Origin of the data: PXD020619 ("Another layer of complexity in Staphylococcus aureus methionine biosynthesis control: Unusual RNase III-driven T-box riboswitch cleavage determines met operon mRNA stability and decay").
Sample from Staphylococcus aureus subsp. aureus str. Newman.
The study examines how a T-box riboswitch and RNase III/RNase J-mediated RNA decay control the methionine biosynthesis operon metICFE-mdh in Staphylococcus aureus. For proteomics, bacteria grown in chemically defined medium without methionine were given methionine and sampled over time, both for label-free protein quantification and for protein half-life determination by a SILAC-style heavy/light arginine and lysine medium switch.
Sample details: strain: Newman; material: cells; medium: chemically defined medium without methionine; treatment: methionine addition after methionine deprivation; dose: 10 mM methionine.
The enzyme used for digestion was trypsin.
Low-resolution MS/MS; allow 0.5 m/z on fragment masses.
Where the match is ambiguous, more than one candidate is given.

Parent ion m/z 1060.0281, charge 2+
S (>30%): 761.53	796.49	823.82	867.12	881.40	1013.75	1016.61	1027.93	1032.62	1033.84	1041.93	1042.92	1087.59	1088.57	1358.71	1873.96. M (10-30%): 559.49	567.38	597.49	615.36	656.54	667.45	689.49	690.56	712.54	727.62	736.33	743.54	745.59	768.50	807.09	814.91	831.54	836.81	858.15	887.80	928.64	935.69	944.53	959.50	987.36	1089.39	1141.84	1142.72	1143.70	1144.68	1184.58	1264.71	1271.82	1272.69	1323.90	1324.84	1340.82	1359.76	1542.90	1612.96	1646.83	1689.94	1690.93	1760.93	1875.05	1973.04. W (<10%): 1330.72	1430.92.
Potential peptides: {"AREYFEGYAPSSPSFALVK": "99%"}
Mods: none
Monoisotopic mass: 2118.0422 Da
Precursor mass error: -0.3 ppm
Explained intensity: 46%
Bond coverage: 11 of 18
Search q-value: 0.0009
Observed mass: 2118.042 Da
Order not fixed by the main ion series: A1-F5, G7-Y8, P13-S14
Annotated peaks: b9 (1087.59), y10 (1032.62), b8 (1016.61), b12 (1358.71), y7 (761.53), b17 (1873.96), b9 iso1 (1088.57), b6 (796.49), y13 (1323.90), b17 iso1 (1875.05), a6 (768.50), y8-17 (831.54), y5-18 (559.49), b5 (667.45), b12 iso1 (1359.76), b15 iso1 (1690.93), b15 (1689.94), b18 (1973.04), y9 (935.69), b16 (1760.93), y7-18 (743.54), b10 (1184.58), b14 (1542.90), y13 iso1 (1324.84), a12 (1330.72)